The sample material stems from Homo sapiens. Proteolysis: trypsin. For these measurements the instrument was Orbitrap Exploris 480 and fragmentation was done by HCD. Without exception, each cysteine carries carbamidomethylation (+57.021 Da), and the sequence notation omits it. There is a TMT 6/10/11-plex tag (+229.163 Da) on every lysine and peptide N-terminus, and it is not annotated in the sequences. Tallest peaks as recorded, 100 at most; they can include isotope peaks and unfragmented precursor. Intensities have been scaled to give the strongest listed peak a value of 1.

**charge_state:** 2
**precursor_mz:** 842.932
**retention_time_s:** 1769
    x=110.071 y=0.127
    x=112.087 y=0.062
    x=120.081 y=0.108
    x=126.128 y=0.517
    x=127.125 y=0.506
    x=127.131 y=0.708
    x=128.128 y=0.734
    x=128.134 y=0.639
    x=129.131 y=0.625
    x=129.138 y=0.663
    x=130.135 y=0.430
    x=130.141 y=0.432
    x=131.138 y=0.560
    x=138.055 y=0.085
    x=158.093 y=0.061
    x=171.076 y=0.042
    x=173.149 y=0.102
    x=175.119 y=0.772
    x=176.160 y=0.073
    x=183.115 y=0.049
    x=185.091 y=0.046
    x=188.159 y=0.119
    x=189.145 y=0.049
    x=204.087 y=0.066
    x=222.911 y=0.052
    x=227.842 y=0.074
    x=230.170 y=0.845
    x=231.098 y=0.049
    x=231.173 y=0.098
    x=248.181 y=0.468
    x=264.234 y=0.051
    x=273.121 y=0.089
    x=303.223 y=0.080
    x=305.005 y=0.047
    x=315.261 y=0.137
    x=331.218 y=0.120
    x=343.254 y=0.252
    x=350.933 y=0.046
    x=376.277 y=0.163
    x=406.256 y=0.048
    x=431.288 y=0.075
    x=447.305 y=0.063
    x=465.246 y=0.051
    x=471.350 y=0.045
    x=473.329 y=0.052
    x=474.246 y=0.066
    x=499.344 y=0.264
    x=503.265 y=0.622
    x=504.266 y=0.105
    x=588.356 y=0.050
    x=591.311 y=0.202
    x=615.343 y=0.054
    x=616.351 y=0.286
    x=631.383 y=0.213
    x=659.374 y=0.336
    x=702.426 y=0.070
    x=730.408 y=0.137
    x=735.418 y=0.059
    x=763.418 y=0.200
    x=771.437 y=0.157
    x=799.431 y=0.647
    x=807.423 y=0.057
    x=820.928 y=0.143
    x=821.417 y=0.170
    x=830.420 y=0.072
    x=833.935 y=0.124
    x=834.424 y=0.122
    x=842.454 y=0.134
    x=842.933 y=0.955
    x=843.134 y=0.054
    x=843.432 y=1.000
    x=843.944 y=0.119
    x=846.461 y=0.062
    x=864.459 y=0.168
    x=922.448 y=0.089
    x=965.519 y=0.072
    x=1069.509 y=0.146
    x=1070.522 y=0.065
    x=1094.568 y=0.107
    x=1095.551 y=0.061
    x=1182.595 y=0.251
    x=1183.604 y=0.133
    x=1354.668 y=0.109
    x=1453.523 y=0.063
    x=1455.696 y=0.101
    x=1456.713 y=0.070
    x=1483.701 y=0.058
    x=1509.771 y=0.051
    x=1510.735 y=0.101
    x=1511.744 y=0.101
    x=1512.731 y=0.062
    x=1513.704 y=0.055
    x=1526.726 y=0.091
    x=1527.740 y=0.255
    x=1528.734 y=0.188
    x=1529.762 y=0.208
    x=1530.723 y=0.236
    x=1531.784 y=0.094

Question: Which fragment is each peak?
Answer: 175.119 [y1] | 591.311 [y5] | 922.448 [y8] | 1069.509 [y9] | 1182.595 [y10] | 1354.668 [y12] | 331.218 [b1] | 503.265 [b3] | 616.351 [b4] | 763.418 [b5] | 864.459 [b6] | 965.519 [b7] | 1094.568 [b8] | 1510.735 [b12] | 158.093 [y1-NH3] | 273.121 [y2-NH3] | 846.461 [b6-H2O] | 303.223 [a1] | 588.356 [a4] | 833.935 [p-H2O 2+] | 834.424 [p-NH3 2+] | 842.933 [p 2+] | 112.087 [imm(R-NH3)] | 120.081 [imm(F)] | 230.170 [cleaved tag] | 126.128 [reporter ion] | 127.125 [reporter ion] | 127.131 [reporter ion] | 128.128 [reporter ion] | 128.134 [reporter ion] | 129.131 [reporter ion] | 129.138 [reporter ion] | 130.135 [reporter ion] | 130.141 [reporter ion] | 131.138 [reporter ion] | 231.173 [cleaved tag iso1] | 504.266 [b3 iso1] | 843.432 [p 2+ iso1] | 1070.522 [y9 iso1] | 1183.604 [y10 iso1] | 1511.744 [b12 iso1]

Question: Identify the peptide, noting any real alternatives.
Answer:
#1 TGDIFTTETSIDR: 99%

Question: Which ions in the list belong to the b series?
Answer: b1, b3, b4, b5, b6, b7, b8 and b12.

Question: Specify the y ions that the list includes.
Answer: y1, y5, y8, y9, y10 and y12.

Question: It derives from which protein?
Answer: Protocadherin-1 (PCDH1, Q08174), residues 105 to 117.